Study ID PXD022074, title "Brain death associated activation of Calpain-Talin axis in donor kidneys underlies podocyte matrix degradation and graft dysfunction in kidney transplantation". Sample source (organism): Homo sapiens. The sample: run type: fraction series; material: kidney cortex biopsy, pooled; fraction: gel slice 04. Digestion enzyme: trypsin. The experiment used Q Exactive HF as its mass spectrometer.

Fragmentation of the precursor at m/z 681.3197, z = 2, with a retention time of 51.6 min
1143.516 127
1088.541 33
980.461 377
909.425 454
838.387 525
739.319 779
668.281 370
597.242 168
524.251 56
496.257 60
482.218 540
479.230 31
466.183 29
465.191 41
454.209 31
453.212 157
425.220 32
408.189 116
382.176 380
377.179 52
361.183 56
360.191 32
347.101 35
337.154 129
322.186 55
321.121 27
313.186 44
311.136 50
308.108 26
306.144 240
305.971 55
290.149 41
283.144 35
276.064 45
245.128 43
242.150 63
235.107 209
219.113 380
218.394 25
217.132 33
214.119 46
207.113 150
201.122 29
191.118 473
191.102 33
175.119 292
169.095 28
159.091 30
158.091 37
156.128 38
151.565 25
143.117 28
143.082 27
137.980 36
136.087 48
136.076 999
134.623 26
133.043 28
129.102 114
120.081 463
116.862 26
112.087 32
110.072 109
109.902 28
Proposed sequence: AFYAAVAADC(cam)FR - 0.99
Calculated monoisotopic mass: 1360.6234 Da
Error: +1.1 ppm
Cleavages seen: 10 of 11
Source protein: Solute carrier family 12 member 1 (SLC12A1, Q13621)
Protein's organism: Homo sapiens
Measured neutral mass: 1360.625 Da
Order not fixed by the main ion series: A1-F2
Interpreted peaks: 175.119 [y1 +R]; 322.186 [y2 +F]; 482.218 [y3 +C(cam)]; 597.242 [y4 +D]; 668.281 [y5 +A]; 739.319 [y6 +A]; 838.387 [y7 +V]; 909.425 [y8 +A]; 980.461 [y9 +A]; 1143.516 [y10 +Y]; 219.113 [b2 +AF]; 382.176 [b3 +Y]; 453.212 [b4 +A]; 524.251 [b5 +A]; 158.091 [y1-NH3]; 465.191 [y3-NH3]; 191.118 [a2]; 425.220 [a4]; 496.257 [a5]; 143.082 [internal AA]; 207.113 [internal YA-CO]; 235.107 [internal YA]; 242.150 [internal AAV]; 276.064 [internal DC(cam)]; 283.144 [internal FY-CO]; 306.144 [internal YAA]; 308.108 [internal C(cam)F]; 311.136 [internal FY]; 313.186 [internal AAVA]; 347.101 [internal ADC(cam)]; 112.087 [imm R-NH3]; 120.081 [imm F]; 133.043 [imm C(cam)]; 136.076 [imm Y]